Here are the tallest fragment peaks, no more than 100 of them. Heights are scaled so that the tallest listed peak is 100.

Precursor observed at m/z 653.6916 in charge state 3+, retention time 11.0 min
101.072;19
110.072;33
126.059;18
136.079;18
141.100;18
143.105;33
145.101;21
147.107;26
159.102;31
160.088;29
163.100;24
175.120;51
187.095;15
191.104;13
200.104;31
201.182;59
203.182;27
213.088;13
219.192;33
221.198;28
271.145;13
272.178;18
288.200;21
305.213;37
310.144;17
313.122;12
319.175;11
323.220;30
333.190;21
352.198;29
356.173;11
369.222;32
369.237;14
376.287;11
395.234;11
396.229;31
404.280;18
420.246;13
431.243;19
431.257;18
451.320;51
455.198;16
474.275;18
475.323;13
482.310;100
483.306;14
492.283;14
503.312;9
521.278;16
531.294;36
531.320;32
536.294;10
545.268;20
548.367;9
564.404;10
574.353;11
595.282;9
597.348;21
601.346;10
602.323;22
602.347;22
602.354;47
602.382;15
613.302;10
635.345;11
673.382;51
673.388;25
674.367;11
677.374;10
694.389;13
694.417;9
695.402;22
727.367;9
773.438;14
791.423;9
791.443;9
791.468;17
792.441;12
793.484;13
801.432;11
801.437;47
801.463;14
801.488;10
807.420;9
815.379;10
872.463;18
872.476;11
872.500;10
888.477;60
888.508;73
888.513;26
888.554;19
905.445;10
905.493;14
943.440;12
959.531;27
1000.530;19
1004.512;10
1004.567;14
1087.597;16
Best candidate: (itraq8)-PEAAQAQAPPPDLPPR [99%]
Molecular formula: C80[13C]7H139N24[15N]O26
Calculated mass: 1958.0528 Da
Explained intensity: 30%
Cleavages seen: 11 of 15
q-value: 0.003
Source protein: NADH dehydrogenase [ubiquinone] iron-sulfur protein 1, mitochondrial (Ahy_A03g011295, A0A445DQB8)
Protein's organism: Arachis hypogaea
Precursor neutral mass: 1958.053 Da
Fragment assignments: 101.072 imm. Q, 175.120 y1, 305.213 tag ion, 352.198 y3-NH3, 369.222 y3, 396.229 y7++, 482.310 y4, 503.312 a2, 574.353 a3, 602.347 b3, 635.345 y12-NH3++, 673.382 b4, 677.374 y6-NH3, 694.389 y6, 773.438 y7-H2O, 791.443 y7, 801.437 b5, 872.476 b6, 888.508 y8, 959.531 y9, 1000.530 b7, 1087.597 y10

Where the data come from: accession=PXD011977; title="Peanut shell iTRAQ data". The sample comes from Arachis hypogaea. Sample details: run type: fraction series; material: shell; extract: high-pH reversed-phase peptide fraction; itraq channels: mixed treatment conditions. The proteins had been digested by trypsin. Instrument: TripleTOF 5600.